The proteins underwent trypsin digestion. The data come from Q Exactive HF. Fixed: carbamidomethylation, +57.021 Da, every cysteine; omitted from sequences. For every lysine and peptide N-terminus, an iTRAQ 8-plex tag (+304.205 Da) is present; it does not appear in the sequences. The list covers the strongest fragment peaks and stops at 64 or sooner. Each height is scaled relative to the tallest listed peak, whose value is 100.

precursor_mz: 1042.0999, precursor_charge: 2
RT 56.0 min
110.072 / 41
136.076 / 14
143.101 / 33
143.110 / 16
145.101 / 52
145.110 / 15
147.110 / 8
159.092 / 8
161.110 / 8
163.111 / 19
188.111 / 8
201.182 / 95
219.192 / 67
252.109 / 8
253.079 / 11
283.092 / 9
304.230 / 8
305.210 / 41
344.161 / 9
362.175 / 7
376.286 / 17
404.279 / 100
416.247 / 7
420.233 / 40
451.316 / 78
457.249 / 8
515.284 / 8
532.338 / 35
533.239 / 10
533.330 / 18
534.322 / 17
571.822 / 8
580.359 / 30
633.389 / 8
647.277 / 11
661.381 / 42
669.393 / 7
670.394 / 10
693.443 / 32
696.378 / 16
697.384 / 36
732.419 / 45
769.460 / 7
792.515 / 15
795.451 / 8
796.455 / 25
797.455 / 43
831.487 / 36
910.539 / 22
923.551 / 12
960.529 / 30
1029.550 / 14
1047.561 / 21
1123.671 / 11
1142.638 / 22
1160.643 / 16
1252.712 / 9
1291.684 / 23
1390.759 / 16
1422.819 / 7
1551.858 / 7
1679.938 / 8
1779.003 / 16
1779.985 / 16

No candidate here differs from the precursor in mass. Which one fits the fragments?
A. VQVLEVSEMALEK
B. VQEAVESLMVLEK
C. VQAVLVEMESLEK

Option B. b and y ions that find a matching peak: 8 for A, 19 for B and 8 for C.

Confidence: very strong, 99%
Peak annotations:
mz,ion
305.210,intact tag
376.286,a1
404.279,b1
451.316,y1
532.338,b2
580.359,y2
633.389,a3
661.381,b3
693.443,y3
732.419,b4
792.515,y4
831.487,b5
923.551,y5
960.529,b6
1029.550,b7-H2O
1047.561,b7
1123.671,y7
1142.638,b8-H2O
1160.643,b8
1252.712,y8
1291.684,b9
1390.759,b10
1422.819,y10
1551.858,y11